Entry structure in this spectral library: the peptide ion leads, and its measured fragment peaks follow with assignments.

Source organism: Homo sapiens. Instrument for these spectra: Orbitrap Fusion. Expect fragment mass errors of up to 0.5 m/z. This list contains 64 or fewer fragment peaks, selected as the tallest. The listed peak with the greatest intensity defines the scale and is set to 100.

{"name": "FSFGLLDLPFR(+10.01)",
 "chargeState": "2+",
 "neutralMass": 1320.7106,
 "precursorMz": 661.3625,
 "msms": [[120.10, 100], [121.09, 7], [143.07, 5], [150.00, 6], [159.07, 7], [162.00, 8], [171.10, 5], [173.06, 3], [185.05, 15, "y1"], [189.10, 3], [199.09, 3], [201.14, 5], [203.06, 3], [205.12, 7], [207.13, 33, "a2"], [208.12, 3], [215.02, 3], [217.13, 9, "b2-H2O"], [229.11, 4], [233.11, 3], [235.07, 15, "b2"], [245.10, 3], [272.06, 4], [273.10, 4], [284.12, 3], [292.14, 10], [303.11, 4], [308.06, 3], [318.13, 7], [341.16, 3], [342.11, 3], [364.19, 5, "b3-H2O"], [377.26, 5], [387.17, 7], [399.13, 3], [405.20, 4], [410.28, 3], [411.21, 17, "a4 or y3-H2O"], [412.18, 4], [429.26, 25, "y3"], [430.27, 4, "y3 iso1"], [439.20, 6, "b4"], [507.24, 4], [524.27, 10, "y4-H2O or a5"], [528.25, 3], [534.27, 3, "b5-H2O"], [541.34, 4], [542.33, 64, "y4"], [543.26, 11, "y4 iso1"], [656.54, 4], [657.37, 37, "y5"], [658.34, 8, "y5 iso1"], [692.50, 4], [769.44, 4], [770.40, 40, "y6"], [771.38, 15, "y6 iso1"], [883.49, 17, "y7"], [884.45, 7, "y7 iso1"], [940.52, 50, "y8"], [941.55, 22, "y8 iso1"], [1087.59, 24, "y9"], [1088.51, 14, "y9 iso1"], [1174.61, 14, "y10"], [1175.61, 10, "y10 iso1"]]}
How sure: secure, 99%